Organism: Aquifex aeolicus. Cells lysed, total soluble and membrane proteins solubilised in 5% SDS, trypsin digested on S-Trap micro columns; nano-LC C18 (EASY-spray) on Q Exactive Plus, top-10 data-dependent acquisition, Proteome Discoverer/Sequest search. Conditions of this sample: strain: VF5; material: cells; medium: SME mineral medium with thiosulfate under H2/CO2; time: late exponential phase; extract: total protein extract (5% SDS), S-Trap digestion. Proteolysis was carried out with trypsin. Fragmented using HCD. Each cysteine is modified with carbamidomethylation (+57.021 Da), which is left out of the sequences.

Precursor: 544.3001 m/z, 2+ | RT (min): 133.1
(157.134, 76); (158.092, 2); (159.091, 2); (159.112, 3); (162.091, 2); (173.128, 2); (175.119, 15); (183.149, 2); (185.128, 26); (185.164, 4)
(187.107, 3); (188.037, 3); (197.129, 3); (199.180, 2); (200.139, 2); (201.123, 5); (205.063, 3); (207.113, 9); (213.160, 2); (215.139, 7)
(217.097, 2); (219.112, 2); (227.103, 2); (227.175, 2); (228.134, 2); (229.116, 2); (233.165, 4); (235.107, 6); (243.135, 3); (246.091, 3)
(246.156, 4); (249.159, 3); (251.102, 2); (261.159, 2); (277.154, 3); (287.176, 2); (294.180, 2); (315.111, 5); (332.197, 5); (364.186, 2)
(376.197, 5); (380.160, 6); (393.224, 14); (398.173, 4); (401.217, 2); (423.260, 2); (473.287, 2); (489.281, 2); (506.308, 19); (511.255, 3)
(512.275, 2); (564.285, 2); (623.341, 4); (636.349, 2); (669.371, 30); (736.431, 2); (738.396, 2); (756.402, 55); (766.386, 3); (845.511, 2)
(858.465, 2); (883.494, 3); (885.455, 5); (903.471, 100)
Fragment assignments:
175.119: y1 +R
246.156: y2 +A
393.224: y3 +F
506.308: y4 +L
669.371: y5 +Y
756.402: y6 +S
903.471: y7 +F
185.128: b2 +AI
332.197: b3 +F
158.092: y1-NH3
376.197: y3-NH3
489.281: y4-NH3
738.396: y6-H2O
885.455: y7-H2O
401.217: b4-H2O
564.285: b5-H2O
157.134: a2
207.113: FS-CO internal
217.097: FS-H2O internal
219.112: FA internal
233.165: IF-CO internal
235.107: FS internal
249.159: YL-CO internal
251.102: SY internal
261.159: IF internal
277.154: YL internal
364.186: SYL internal
380.160: FSY-H2O internal
398.173: FSY internal
511.255: IFSY internal
Putative IDs:
#1 AIFSYLFAR: 99%
Elemental formula: C54H78N12O12 | Mass error: -0.5 ppm | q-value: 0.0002 | Species: Aquifex aeolicus | Specificity: one end was not made by the enzyme